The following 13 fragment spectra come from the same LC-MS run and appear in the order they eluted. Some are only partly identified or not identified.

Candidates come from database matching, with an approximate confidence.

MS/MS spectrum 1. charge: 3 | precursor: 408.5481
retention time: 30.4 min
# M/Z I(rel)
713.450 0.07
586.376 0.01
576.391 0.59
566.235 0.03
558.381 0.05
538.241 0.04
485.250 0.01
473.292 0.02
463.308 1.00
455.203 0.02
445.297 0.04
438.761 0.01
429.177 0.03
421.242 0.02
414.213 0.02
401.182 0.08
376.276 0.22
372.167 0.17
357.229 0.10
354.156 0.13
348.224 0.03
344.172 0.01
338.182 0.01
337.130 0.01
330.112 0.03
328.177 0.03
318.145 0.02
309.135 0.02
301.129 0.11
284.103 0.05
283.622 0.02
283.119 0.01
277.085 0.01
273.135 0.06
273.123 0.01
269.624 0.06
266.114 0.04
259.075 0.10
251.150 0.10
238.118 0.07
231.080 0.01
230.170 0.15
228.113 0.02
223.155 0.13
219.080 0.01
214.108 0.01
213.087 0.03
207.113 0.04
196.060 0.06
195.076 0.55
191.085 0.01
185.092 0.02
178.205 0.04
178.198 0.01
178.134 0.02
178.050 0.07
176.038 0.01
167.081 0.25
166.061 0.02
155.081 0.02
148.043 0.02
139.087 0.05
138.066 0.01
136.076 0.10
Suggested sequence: EM(ox)AYHLSK(tmt)
Assignment confidence: 0.99
Other contenders: none in contention
Chemical formula: C51[13C]4H87N12[15N]O16S; Backbone bonds with an ion: 6 of 7; Order not fixed by the main ion series: E1-M2
Annotation: y2+ 463.31 | y3+ 576.39 | y1+ 376.28 | b6-H2O++ 372.17 | cleaved tag 230.17 | y2-H2O++ 223.16 | int YH 301.13 | imm. Y 136.08 | b2-H2O+ 259.08 | int HL 251.15 | y4++ 357.23 | y4+ 713.45 | int YH-CO 273.14 | y3-H2O+ 558.38 | y2-H2O+ 445.30 | b2-CH4SO+ 213.09 | y4-H2O++ 348.22 | b3-H2O+ 330.11 | int YHL 414.21 | b2+ 277.09 | int M(ox)A 219.08 | int HLS 338.18 | y5++ 438.76 | int M(ox)A-CO 191.09 | int AYHL 485.25

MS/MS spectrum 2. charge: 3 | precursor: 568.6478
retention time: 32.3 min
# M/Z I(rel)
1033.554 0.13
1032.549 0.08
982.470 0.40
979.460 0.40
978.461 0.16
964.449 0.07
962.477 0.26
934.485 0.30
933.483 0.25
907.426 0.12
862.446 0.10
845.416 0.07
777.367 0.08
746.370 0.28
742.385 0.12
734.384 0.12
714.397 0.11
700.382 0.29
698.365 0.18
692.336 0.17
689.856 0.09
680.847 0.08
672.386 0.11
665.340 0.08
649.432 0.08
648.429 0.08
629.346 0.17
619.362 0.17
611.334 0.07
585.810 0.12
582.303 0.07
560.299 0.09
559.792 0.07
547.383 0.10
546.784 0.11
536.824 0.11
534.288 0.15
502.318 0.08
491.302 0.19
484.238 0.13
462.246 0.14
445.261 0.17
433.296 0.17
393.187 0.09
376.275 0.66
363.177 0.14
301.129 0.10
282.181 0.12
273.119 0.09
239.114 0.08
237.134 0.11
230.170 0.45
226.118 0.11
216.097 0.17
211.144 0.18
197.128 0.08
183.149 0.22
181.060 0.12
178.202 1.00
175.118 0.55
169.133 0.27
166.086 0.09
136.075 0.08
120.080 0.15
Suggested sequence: IPVPQHVAQDQDK(tmt)
Assignment confidence: 0.99
Other contenders: none in contention
Chemical formula: C72[13C]4H123N20[15N]O23; Backbone bonds with an ion: 8 of 12; Order not fixed by the main ion series: I1-P2, V3-H6
Annotation: y1+ 376.28 | cleaved tag 230.17 | y6+ M+1 934.49 | y6+ 933.48 | a2+ 183.15 | y2+ 491.30 | b2+ 211.14 | y3+ 619.36 | b10-H2O++ 534.29 | int VPQH 462.25 | int PQH 363.18 | y4+ 734.38 | b6+ 672.39 | y5+ 862.45 | y7+ 1032.55 | y5-NH3+ 845.42

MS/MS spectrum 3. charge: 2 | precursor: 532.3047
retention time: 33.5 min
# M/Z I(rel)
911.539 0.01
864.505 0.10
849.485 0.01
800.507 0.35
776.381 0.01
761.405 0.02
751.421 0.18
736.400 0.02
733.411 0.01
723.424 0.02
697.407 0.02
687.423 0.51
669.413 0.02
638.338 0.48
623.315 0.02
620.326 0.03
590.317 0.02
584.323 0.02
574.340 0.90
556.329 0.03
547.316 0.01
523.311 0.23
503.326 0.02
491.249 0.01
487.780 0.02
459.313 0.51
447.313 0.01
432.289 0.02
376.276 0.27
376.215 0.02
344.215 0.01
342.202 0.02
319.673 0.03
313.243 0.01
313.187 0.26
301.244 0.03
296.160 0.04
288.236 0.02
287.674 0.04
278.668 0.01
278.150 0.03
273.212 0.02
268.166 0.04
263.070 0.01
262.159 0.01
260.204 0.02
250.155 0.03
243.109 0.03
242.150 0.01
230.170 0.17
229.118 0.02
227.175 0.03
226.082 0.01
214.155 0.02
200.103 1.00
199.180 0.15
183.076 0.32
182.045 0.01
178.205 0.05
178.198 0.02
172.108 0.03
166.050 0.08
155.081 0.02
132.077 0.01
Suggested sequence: AQLIDM(ox)K(tmt)
Assignment confidence: 0.99
Other contenders: none in contention
Chemical formula: C43[13C]4H83N10[15N]O14S; Backbone bonds with an ion: 5 of 6; Order not fixed by the main ion series: A1-Q2
Annotation: b2+ 200.10 | y3-CH4SO+ 574.34 | y2-CH4SO+ 459.31 | y4-CH4SO+ 687.42 | y3+ 638.34 | y5-CH4SO+ 800.51 | b2-NH3+ 183.08 | y1+ 376.28 | b3+ 313.19 | y2+ 523.31 | y4+ 751.42 | cleaved tag 230.17 | int LI-CO 199.18 | y5+ 864.51 | b3-NH3+ 296.16 | a2+ 172.11 | y3-H2O+ 620.33 | int LI 227.18 | y6-H2O++ 487.78 | int QL-CO 214.16 | int ID 229.12 | int LID 342.20 | y4++ 376.22 | int QL 242.15 | y4-H2O+ 733.41 | int DM(ox) 263.07 | y4-CH4SO++ 344.22

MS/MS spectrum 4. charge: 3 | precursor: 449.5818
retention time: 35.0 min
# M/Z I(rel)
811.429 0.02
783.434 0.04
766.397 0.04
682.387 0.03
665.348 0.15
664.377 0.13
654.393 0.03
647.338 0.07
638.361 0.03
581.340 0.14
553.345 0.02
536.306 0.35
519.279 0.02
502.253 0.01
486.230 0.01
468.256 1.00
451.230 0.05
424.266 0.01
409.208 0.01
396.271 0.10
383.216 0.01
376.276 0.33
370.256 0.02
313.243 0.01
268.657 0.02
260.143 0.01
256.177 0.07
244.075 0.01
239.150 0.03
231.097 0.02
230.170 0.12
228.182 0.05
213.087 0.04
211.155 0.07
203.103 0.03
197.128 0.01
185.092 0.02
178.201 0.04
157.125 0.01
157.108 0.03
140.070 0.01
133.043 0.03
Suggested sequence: RVPDITEC(cam)K(tmt)
Assignment confidence: 0.99
Other contenders: none in contention
Chemical formula: C54[13C]4H100N15[15N]O18S; Backbone bonds with an ion: 6 of 8; Order not fixed by the main ion series: R1-V2, P3-D4
Annotation: b4+ 468.26 | y2+ 536.31 | y1+ 376.28 | y3+ 665.35 | b5+ 581.34 | b6-H2O+ 664.38 | cleaved tag 230.17 | y3-H2O+ 647.34 | b2+ 256.18 | b4-NH3+ 451.23 | a2+ 228.18 | int PD 213.09 | y4+ 766.40 | a7+ 783.43 | a6+ 654.39 | imm. C(cam) 133.04 | int TE-CO 203.10 | b6+ 682.39 | b2-NH3+ 239.15 | y2++ 268.66 | b7+ 811.43 | a5+ 553.35 | y2-NH3+ 519.28 | int TE 231.10 | int PD-CO 185.09 | y2-NH3++ 260.14 | b8++ 486.23 | int VP 197.13

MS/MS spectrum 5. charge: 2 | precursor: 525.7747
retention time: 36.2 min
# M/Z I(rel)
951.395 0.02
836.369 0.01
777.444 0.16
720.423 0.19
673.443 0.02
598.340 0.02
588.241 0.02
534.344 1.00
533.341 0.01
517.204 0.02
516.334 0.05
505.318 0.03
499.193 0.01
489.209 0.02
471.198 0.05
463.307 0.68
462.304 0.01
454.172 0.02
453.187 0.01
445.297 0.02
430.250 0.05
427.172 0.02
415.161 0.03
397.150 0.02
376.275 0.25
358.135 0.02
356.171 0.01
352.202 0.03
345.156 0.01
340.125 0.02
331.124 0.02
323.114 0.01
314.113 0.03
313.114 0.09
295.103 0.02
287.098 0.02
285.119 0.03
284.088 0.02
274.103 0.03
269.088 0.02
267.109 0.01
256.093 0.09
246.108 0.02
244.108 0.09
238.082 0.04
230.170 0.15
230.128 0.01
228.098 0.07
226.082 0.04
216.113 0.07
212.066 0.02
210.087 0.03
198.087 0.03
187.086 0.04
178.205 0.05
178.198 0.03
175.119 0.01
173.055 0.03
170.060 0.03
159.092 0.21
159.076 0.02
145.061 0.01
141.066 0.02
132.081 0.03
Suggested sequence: DGTGWASK(tmt)
Assignment confidence: 0.99
Other contenders: none in contention
Chemical formula: C43[13C]4H72N11[15N]O15; Backbone bonds with an ion: 6 of 7; Order not fixed by the main ion series: D1-G2
Annotation: y3+ 534.34 | y2+ 463.31 | y1+ 376.28 | imm. W 159.09 | y4+ 720.42 | y5+ 777.44 | cleaved tag 230.17 | int GW 244.11 | b3-H2O+ 256.09 | b4-H2O+ 313.11 | int GW-CO 216.11 | y3-H2O+ 516.33 | b2+ 173.06 | y4-NH3++ 352.20 | b3+ 274.10 | int GT 159.08 | b5+ 517.20 | a5+ 489.21 | b4+ 331.12 | a3+ 246.11 | y2-H2O+ 445.30 | b6+ 588.24 | int GT-H2O 141.07 | int TGW 345.16 | b5-H2O+ 499.19 | a2+ 145.06

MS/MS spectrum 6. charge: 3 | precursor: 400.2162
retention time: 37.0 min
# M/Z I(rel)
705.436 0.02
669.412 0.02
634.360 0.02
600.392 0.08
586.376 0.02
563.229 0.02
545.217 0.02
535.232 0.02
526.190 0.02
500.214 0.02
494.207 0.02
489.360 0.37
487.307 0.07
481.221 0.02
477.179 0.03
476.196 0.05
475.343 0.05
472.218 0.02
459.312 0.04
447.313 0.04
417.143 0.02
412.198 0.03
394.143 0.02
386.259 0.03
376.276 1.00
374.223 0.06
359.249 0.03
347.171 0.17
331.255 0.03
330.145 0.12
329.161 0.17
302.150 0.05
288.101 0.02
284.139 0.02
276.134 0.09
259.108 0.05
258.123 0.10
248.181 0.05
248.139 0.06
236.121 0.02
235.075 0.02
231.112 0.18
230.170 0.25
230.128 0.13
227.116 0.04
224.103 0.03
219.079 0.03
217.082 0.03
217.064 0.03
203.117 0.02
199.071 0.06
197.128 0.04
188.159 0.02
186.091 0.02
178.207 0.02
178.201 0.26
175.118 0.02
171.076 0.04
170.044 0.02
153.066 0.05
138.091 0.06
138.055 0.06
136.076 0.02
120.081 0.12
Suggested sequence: QFAM(ox)SELK(tmt)
Assignment confidence: 0.99
Other contenders: none in contention
Chemical formula: C50[13C]4H88N11[15N]O16S; Backbone bonds with an ion: 5 of 7; Order not fixed by the main ion series: Q1-F2, S5-E6
Annotation: y1+ 376.28 | y2+ 489.36 | cleaved tag 230.17 | b3+ 347.17 | b3-H2O+ 329.16 | imm. F 120.08 | b3-NH3+ 330.15 | b2-H2O+ 258.12 | b2+ 276.13 | y3-H2O+ 600.39 | a2+ 248.14 | int SE-H2O 199.07 | b4-H2O+ 476.20 | b2-NH3+ 259.11 | int AM(ox) 219.08 | b4-NH3+ 477.18 | int SE 217.08 | int M(ox)S-H2O 217.06 | y1-NH3+ 359.25 | b5-H2O+ 563.23 | y4+ 705.44 | int M(ox)S 235.08 | b4+ 494.21

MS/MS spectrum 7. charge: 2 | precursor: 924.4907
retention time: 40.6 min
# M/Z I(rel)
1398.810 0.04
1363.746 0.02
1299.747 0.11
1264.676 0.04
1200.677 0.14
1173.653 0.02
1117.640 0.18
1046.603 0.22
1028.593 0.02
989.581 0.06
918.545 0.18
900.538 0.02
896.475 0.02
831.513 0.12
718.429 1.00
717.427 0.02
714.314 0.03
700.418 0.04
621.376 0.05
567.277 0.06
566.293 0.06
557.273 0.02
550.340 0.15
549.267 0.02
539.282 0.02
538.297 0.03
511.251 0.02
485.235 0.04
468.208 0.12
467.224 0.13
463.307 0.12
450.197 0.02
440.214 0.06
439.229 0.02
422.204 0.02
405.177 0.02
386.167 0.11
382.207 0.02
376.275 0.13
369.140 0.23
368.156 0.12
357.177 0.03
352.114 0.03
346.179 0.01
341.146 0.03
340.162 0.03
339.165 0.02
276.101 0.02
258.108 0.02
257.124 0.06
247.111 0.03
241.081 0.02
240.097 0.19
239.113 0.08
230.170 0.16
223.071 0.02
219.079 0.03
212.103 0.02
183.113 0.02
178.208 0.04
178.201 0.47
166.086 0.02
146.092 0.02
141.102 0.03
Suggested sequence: QQEVVM(ox)AGASLPASSK(tmt)
Assignment confidence: 0.99
Other contenders: none in contention
Chemical formula: C75[13C]4H135N20[15N]O27S; Backbone bonds with an ion: 14 of 15; Order not fixed by the main ion series: none
Annotation: y5+ 718.43 | b3-NH3+ 369.14 | y9+ 1046.60 | b2-NH3+ 240.10 | y10+ 1117.64 | y7+ 918.55 | cleaved tag 230.17 | y3+ 550.34 | y11-CH4SO+ 1200.68 | b4-H2O+ 467.22 | y1+ 376.28 | b4-NH3+ 468.21 | b3-H2O+ 368.16 | y6+ 831.51 | y2+ 463.31 | y12-CH4SO+ 1299.75 | b3+ 386.17 | b2-H2O+ 239.11 | b5-NH3+ 567.28 | y8+ 989.58 | b5-H2O+ 566.29 | b2+ 257.12 | y4+ 621.38 | y5-H2O+ 700.42 | y11+ 1264.68 | b4+ 485.24 | y13-CH4SO+ 1398.81 | int VM(ox) 247.11 | b6-NH3+ 714.31 | int M(ox)A 219.08 | int QEV 357.18 | int M(ox)AG 276.10 | y9-H2O+ 1028.59 | y12+ 1363.75 | y7-H2O+ 900.54 | int QEV-H2O 339.17 | int QE 258.11 | int VVM(ox) 346.18

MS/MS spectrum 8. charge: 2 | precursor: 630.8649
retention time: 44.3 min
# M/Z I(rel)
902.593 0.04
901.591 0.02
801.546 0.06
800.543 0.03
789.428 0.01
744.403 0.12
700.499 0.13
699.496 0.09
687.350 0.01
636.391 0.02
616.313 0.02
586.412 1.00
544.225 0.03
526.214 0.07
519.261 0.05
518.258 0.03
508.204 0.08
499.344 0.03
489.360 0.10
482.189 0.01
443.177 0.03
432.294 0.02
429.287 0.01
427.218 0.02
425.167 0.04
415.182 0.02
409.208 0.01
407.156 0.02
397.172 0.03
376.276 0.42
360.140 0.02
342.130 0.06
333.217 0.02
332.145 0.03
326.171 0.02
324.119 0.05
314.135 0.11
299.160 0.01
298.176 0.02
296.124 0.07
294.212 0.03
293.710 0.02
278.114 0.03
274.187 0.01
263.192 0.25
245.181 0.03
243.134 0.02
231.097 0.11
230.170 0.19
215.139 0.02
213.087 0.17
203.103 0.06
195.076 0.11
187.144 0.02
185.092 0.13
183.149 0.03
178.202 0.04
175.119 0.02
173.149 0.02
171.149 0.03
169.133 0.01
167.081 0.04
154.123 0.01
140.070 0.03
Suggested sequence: ETETTLPIK(tmt)
Assignment confidence: 0.99
Other contenders: none in contention
Chemical formula: C53[13C]4H98N11[15N]O19; Backbone bonds with an ion: 7 of 8; Order not fixed by the main ion series: E1-T2
Annotation: y3+ 586.41 | y1+ 376.28 | cleaved tag 230.17 | b2-H2O+ 213.09 | b2+ 231.10 | y2+ 489.36 | y4+ 699.50 | a2+ 203.10 | b3-H2O+ 342.13 | y5+ 800.54 | b5-H2O+ 544.23 | b4-H2O+ 443.18 | a3+ 332.15 | int TL 215.14 | b3+ 360.14 | int TL-CO 187.14 | y6+ 901.59

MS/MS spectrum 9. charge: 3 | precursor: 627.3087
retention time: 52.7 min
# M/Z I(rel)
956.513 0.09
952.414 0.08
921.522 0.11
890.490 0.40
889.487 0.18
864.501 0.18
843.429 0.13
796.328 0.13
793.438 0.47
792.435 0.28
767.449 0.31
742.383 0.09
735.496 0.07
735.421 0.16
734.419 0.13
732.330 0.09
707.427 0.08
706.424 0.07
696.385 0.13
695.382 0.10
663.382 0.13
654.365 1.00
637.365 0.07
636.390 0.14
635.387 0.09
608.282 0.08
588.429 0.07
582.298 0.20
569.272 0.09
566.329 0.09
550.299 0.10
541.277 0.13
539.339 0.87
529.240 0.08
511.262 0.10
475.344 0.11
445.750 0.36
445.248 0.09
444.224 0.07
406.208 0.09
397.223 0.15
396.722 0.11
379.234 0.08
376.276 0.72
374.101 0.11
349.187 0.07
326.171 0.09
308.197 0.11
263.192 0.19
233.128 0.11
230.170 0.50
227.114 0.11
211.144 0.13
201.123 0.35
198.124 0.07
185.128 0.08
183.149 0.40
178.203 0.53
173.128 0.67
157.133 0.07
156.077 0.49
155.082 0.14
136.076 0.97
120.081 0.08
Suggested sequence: QDM(ox)PPPGGYGPIDYK(tmt)
Assignment confidence: 0.95
Other contenders: none in contention
Chemical formula: C82[13C]4H127N18[15N]O26S; Backbone bonds with an ion: 7 of 14; Order not fixed by the main ion series: Q1-G8
Annotation: y3+ 654.37 | imm. Y 136.08 | y2+ 539.34 | y1+ 376.28 | cleaved tag 230.17 | y4+ 767.45 | y5+ 864.50 | b8+ 796.33 | y6+ 921.52 | b3-NH3+ 374.10 | int PPPGG 406.21 | b8-CH4SO+ 732.33 | int PID 326.17 | int PPPGGY 569.27 | int PPGGYG 529.24 | b10-CH4SO+ 952.41 | int PPPG 349.19

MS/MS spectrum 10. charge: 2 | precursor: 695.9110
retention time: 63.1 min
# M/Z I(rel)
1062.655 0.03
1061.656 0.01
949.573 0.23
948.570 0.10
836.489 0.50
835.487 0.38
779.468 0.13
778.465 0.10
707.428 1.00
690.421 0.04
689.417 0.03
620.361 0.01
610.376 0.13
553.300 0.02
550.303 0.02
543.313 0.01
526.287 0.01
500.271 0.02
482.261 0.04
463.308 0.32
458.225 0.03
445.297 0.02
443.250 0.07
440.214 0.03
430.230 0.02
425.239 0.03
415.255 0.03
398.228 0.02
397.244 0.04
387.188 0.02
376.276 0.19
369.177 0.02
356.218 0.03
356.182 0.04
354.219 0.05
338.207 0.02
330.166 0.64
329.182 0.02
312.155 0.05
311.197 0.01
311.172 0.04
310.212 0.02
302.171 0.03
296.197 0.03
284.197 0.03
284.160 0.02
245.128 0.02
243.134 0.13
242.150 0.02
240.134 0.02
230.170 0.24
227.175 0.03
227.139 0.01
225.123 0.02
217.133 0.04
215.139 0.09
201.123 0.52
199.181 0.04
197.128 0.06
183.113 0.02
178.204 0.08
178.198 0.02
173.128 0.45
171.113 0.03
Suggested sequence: SLEIIGAPFSK(tmt)
Assignment confidence: 0.99
Other contenders: none in contention
Chemical formula: C62[13C]4H108N13[15N]O18; Backbone bonds with an ion: 9 of 10; Order not fixed by the main ion series: S1-L2
Annotation: y4+ 707.43 | b3+ 330.17 | b2+ 201.12 | a2+ 173.13 | y6+ 835.49 | y2+ 463.31 | cleaved tag 230.17 | y1+ 376.28 | y3+ 610.38 | int LE 243.13 | y5+ 778.47 | y7+ 948.57 | int LE-CO 215.14 | b4+ 443.25 | b3-H2O+ 312.16 | int II-CO 199.18 | int PF-CO 217.13 | a4+ 415.26 | y4-H2O+ 689.42 | b4-H2O+ 425.24 | int IIG 284.20 | int IG 171.11 | int II 227.18 | a3+ 302.17 | int LEI 356.22 | b2-H2O+ 183.11 | int IGA 242.15 | int PF 245.13 | int LEI-H2O 338.21 | int LE-H2O 225.12 | y2-H2O+ 445.30 | y8+ 1061.66

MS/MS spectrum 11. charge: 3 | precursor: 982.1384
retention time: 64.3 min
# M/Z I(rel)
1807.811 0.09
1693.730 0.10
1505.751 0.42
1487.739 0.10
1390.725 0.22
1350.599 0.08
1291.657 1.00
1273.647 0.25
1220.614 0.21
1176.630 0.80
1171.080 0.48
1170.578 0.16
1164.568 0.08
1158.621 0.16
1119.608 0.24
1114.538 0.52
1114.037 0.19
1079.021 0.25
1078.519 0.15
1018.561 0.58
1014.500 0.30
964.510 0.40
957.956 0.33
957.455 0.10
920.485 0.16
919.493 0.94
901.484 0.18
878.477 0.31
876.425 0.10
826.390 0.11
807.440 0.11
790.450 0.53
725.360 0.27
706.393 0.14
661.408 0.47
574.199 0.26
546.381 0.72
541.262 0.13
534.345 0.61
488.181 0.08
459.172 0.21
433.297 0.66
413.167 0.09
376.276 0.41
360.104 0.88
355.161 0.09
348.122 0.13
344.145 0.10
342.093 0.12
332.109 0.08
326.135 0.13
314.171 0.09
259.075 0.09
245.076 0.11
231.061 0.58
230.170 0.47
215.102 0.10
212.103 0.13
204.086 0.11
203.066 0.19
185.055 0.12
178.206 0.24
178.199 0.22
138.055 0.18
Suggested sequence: GTAEM(ox)VLAELYVSDREGNDATGDGTK(tmt)
Assignment confidence: 0.90
Other contenders: none in contention
Chemical formula: C119[13C]4H199N32[15N]O48S; Backbone bonds with an ion: 11 of 25; Order not fixed by the main ion series: G1-V6, E9-L10, Y11-D14, R15-E16, G17-D19, G22-D23, G24-T25
Annotation: y3+ 534.35 | cleaved tag 230.17 | y1+ 376.28 | y7+ 878.48 | y12++ 725.36 | y18++ M+1 1079.02 | y19++ 1114.04 | y20++ 1170.58 | y18++ 1078.52 | y5+ 706.39 | b6-CH4SO+ 541.26 | b3-H2O+ 212.10 | y6+ 807.44 | y16++ 957.46 | y10+ 1164.57 | b5-H2O+ 488.18

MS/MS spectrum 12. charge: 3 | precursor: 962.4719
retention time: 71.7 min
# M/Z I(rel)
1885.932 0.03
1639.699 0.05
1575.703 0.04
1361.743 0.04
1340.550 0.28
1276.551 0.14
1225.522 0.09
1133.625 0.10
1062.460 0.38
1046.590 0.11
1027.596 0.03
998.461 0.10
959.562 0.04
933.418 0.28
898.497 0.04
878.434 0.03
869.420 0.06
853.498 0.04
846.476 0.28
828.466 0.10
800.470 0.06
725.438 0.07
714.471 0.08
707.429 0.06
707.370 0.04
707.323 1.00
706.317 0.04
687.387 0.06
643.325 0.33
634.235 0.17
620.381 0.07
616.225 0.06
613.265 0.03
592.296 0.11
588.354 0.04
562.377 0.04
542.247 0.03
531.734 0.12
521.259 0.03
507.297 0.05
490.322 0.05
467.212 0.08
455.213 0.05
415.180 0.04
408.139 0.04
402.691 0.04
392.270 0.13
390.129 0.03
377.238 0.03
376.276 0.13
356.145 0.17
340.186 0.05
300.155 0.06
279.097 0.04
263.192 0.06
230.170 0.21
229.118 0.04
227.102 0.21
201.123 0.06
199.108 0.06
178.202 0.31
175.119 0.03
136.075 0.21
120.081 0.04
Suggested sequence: not identified

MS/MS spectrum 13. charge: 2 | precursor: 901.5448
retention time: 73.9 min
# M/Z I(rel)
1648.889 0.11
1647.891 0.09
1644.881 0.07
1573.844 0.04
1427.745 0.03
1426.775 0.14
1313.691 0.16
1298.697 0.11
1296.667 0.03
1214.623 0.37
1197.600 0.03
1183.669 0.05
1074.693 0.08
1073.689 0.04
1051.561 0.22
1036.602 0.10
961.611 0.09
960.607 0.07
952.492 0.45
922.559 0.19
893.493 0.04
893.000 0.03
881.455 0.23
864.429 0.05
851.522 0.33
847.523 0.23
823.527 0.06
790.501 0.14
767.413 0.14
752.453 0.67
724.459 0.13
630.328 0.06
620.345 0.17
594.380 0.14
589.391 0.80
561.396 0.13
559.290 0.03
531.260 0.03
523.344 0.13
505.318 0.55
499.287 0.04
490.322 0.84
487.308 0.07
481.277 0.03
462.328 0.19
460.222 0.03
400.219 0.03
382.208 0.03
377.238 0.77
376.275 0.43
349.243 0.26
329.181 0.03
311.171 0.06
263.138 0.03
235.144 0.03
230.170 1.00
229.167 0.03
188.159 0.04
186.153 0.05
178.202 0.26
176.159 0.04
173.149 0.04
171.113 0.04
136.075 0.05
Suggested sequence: VAVASAMVLLGPVAFK(tmt)
Assignment confidence: 0.90
Other contenders: none in contention
Chemical formula: C82[13C]4H145N18[15N]O20S; Backbone bonds with an ion: 10 of 15; Order not fixed by the main ion series: V1-A2, V3-A6, P12-V13
Annotation: cleaved tag 230.17 | y1+ 376.28 | y6+ 847.52 | y5+ 790.50 | y3+ 594.38 | y2+ 523.34 | y7+ 960.61 | b7+ 630.33 | y8+ 1073.69 | b2+ 171.11 | b6+ 499.29 | b6-H2O+ 481.28

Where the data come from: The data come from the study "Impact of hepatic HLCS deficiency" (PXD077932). Organism of origin: Mus musculus. Recorded for this sample: run type: fraction series; material: liver; genotype: Hlcs floxed; time: 24 h fasted; tmt mix: eGFP-injected control and iCre-injected Hlcs liver knockout; fraction: 24. Cleavage enzyme: trypsin. Data were collected with HCD fragmentation on Orbitrap Fusion Lumos.